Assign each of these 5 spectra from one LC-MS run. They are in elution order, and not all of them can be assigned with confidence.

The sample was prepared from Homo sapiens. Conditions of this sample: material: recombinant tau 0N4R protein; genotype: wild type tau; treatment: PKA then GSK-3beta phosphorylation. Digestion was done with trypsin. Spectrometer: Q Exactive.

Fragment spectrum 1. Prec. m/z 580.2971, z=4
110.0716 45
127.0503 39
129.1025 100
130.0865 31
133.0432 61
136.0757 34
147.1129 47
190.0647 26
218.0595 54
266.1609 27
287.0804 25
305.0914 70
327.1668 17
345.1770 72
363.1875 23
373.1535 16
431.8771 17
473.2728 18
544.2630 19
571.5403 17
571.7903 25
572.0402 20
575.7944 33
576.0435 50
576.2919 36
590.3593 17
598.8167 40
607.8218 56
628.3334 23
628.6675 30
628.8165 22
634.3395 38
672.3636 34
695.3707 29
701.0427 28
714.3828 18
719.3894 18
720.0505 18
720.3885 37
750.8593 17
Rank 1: C(+57.02)GSLGNIHHKPGGGQVEVKSEK (prob. 90%)
Labelled peaks: 110.07 -> Imm-H, 129.10 -> y1-H2O, 130.09 -> y1-NH3, 133.04 -> a1, 147.11 -> y1, 190.06 -> a2, 218.06 -> b2, 266.16 -> int HK, 287.08 -> b3-H2O, 305.09 -> b3, 345.18 -> y3-H2O, 363.19 -> y3, 473.27 -> y4-H2O, 544.26 -> b10-NH3(2+), 575.79 -> p-H2O(4+), 576.04 -> p-NH3(4+), 576.29 -> p-NH3(4+) iso1, 598.82 -> y12-H2O(2+), 607.82 -> y12(2+), 634.34 -> y18(3+), 701.04 -> y20(3+), 719.39 -> y6, 720.05 -> y21(3+), 720.39 -> y21(3+) iso1, 750.86 -> b15(2+)

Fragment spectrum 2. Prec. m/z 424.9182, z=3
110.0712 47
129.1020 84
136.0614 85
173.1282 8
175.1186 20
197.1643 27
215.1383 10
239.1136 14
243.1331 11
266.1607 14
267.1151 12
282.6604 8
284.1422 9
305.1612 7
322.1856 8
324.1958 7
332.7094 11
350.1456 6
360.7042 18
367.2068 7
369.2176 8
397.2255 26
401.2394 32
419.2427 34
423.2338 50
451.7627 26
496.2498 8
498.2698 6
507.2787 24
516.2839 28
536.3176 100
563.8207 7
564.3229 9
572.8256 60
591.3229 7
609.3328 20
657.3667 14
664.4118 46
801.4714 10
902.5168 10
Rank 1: KIETHKLTFR (prob. 99%)
Labelled peaks: 110.07 -> Imm-H, 175.12 -> y1, 215.14 -> int LT, 239.11 -> int TH, 243.13 -> int IE, 266.16 -> int HK, 305.16 -> y2-NH3, 322.19 -> y2, 324.20 -> y5-NH3(2+), 332.71 -> y5(2+), 360.70 -> b6-NH3(2+), 367.21 -> int THK, 369.22 -> b6(2+), 401.24 -> y6(2+), 419.24 -> p-NH3(3+), 423.23 -> y3, 451.76 -> y7(2+), 496.25 -> int ETHK, 507.28 -> y8-H2O(2+), 516.28 -> y8(2+), 536.32 -> y4, 563.82 -> y9-H2O(2+), 564.32 -> y9-H2O(2+) iso1, 572.83 -> y9(2+), 591.32 -> b5-H2O, 609.33 -> b5, 664.41 -> y5, 801.47 -> y6, 902.52 -> y7

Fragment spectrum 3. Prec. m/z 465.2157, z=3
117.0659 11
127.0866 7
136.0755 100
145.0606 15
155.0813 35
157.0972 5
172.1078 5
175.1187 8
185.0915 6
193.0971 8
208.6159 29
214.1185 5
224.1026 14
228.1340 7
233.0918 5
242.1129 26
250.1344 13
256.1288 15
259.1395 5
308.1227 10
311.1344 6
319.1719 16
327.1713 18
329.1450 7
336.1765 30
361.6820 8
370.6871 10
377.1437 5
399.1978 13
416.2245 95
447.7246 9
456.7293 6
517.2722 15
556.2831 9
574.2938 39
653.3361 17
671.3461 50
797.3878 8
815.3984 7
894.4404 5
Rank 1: SGYSSPGSPGTPGSR (prob. 99%)
Labelled peaks: 117.07 -> a2, 127.09 -> int PG-CO, 136.08 -> Imm-Y, 145.06 -> b2, 155.08 -> int PG, 157.10 -> int SP-CO, 175.12 -> y1, 185.09 -> int SP, 208.62 -> y4(2+), 224.10 -> int SPG-H2O, 242.11 -> int SPG, 250.13 -> y5-H2O(2+), 256.13 -> int PGT, 259.14 -> y5(2+), 308.12 -> b3, 319.17 -> y3, 327.17 -> y7-H2O(2+), 329.15 -> int SSPG, 336.18 -> y7(2+), 370.69 -> y8-H2O(2+), 377.14 -> b4-H2O, 399.20 -> y4-NH3, 416.22 -> y4, 447.72 -> y10-H2O(2+), 456.73 -> y10(2+), 517.27 -> y5, 556.28 -> y6-H2O, 574.29 -> y6, 653.34 -> y7-H2O, 671.35 -> y7, 797.39 -> y9-H2O, 815.40 -> y9, 894.44 -> y10-H2O

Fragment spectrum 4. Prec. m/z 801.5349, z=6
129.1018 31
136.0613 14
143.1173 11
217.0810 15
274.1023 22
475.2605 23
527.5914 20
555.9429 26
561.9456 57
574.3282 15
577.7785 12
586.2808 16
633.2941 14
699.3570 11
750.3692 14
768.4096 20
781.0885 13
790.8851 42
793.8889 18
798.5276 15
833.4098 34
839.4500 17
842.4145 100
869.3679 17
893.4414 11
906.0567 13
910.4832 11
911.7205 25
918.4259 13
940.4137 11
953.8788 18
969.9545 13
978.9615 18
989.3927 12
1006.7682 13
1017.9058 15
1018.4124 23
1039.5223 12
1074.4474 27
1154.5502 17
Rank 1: unassigned

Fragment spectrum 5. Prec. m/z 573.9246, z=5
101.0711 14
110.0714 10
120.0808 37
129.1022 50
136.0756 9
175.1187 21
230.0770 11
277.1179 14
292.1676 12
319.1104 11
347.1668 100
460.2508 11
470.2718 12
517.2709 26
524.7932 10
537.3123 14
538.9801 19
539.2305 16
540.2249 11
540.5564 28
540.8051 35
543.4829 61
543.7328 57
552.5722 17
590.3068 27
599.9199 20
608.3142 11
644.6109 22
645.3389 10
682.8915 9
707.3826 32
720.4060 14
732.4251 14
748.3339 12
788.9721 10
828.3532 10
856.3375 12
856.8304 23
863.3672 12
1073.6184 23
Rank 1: DNIKHVPGGGSVQIVYKPVDLSKVTSK (prob. 90%)
Labelled peaks: 101.07 -> Imm-Q, 110.07 -> Imm-H, 129.10 -> y1-H2O, 136.08 -> Imm-Y, 230.08 -> b2, 537.31 -> y10(2+), 590.31 -> b5-H2O, 608.31 -> b5, 645.34 -> b13(2+), 682.89 -> y12(2+), 707.38 -> b6, 720.41 -> y21(3+), 732.43 -> y13(2+), 788.97 -> y14(2+), 1073.62 -> y10